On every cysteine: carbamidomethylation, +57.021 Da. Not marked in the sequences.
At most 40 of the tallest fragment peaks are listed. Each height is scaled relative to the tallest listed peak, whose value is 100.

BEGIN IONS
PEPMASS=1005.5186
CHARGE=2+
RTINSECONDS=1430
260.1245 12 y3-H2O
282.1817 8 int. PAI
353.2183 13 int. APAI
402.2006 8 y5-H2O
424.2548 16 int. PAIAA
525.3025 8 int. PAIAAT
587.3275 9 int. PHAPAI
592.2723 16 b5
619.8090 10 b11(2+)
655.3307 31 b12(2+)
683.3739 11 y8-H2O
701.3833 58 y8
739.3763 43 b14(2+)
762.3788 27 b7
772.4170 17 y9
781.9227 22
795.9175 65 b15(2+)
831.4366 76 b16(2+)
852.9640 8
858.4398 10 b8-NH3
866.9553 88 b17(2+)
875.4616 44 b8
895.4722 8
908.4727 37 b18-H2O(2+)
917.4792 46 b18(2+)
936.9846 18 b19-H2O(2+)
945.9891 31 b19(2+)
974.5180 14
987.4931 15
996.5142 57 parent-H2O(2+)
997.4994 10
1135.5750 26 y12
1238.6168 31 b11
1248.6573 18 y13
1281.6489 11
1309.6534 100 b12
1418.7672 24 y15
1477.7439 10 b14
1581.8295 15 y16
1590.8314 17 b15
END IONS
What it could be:
  KDGQYGLIEPHAPAIAATGT - 99%
Formula: C89H140N24O29
Monoisotopic mass: 2009.0218 Da
Error: +0.4 ppm
Bonds covered: 12 of 19
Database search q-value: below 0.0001
Neutral mass: 2009.023 Da

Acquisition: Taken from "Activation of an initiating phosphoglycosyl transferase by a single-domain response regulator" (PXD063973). Sample species: Myxococcus xanthus DK 1622. Recorded for this sample: strain: DK1622 background; material: cells. Digestion was done with trypsin. Peptides were fragmented with HCD and the spectra were recorded on Orbitrap Exploris 480.